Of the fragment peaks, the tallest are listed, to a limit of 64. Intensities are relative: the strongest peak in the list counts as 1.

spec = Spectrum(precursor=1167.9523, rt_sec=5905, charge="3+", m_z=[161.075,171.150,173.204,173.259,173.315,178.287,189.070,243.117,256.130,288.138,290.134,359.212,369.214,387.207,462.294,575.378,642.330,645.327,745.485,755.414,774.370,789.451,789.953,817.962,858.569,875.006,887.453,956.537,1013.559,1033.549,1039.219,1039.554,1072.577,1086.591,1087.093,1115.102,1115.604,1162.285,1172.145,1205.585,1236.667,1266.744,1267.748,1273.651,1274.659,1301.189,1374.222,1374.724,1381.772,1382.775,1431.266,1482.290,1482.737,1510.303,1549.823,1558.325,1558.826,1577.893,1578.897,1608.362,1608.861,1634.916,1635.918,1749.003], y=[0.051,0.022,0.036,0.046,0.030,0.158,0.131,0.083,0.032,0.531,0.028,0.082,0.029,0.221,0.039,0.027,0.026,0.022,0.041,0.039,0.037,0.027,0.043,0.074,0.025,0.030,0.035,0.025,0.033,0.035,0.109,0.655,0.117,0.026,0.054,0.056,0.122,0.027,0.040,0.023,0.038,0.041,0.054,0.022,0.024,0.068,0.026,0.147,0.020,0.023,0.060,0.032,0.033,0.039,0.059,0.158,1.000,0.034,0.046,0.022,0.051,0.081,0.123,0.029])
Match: GMVVPGTLFEELGFNYIGPVDGHDVLGLITTLK
Confidence: probable
Lower-ranked matches: n/a
PTMs: none | Chemical formula: C162H253N37O47S | Monoisotopic mass: 3500.8265 Da | Precursor mass error: +2.4 ppm | Intensity explained: 44% | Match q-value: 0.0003 | From protein: 1-deoxy-D-xylulose-5-phosphate synthase (dxs, Q8XE76) | Location: 235-267 | Protein's organism: Escherichia coli | Residues the ladder does not order: G1-M2, P5-T7, F9-L12, F14-I17, P19-V20, G22-V25, G27-L28, T30-K33
Fragment ions:
mz,ion
161.075,a2
189.070,b2
256.130,internal-PGT
288.138,b3
359.212,a4
369.214,internal-PGTL
387.207,b4
462.294,y4
575.378,y5
642.330,b7
645.327,internal-PGTLFE
745.485,y7
755.414,b8
789.451,y15²⁺
789.953,y15²⁺ 13C
817.962,y16²⁺
858.569,y8
1086.591,y20²⁺
1087.093,y20²⁺ 13C
1115.102,y21²⁺
1115.604,y21²⁺ 13C
1162.285,prec-NH3³⁺
1266.744,y12
1267.748,y12 13C
1273.651,b12
1274.659,b12 13C
1374.222,y25²⁺
1381.772,y13
1382.775,y13 13C
1549.823,y29-NH3²⁺
1558.325,y29²⁺
1577.893,y15
1578.897,y15 13C
1634.916,y16
1635.918,y16 13C

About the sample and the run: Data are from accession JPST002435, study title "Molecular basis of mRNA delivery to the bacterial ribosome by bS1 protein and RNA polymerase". The biological source of the sample is Escherichia coli. Recorded for this sample: fraction: peptide SEC fraction 5. Peptides were generated by digestion with trypsin. Mass spectrometer: Orbitrap Fusion Lumos. Fragmentation method: HCD.